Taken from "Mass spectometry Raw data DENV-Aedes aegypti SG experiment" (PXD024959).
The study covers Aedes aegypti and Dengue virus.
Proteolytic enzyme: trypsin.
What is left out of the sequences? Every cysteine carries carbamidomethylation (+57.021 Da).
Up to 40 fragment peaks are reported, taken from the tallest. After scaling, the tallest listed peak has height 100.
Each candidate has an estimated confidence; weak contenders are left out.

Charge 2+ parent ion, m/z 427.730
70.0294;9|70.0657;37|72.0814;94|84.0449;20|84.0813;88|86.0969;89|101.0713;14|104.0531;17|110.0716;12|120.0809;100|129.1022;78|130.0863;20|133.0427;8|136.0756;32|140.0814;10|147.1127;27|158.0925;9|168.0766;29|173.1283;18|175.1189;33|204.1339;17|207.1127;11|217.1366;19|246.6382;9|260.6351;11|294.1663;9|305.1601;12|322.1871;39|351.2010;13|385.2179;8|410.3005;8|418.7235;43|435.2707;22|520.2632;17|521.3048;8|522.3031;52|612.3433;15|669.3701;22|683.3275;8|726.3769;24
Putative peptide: QGFSIFR
Estimated confidence: 99%
Chemical formula: C40H59N11O10
Monoisotopic mass: 853.4446 Da
Share of listed intensity explained: 44%
Cleavages seen: 5 of 6
Precursor neutral mass: 853.445 Da
Residues the ladder does not order: Q1-G2
Ion assignments:
- 84.0449: immonium Q-NH3
- 86.0969: immonium L/I
- 101.0713: a1+
- 120.0809: immonium F
- 158.0925: a2+
- 168.0766: b2-H2O+
- 175.1189: y1+
- 305.1601: a3+
- 322.1871: y2+
- 418.7235: precursor-H2O++
- 435.2707: y3+
- 522.3031: y4+
- 669.3701: y5+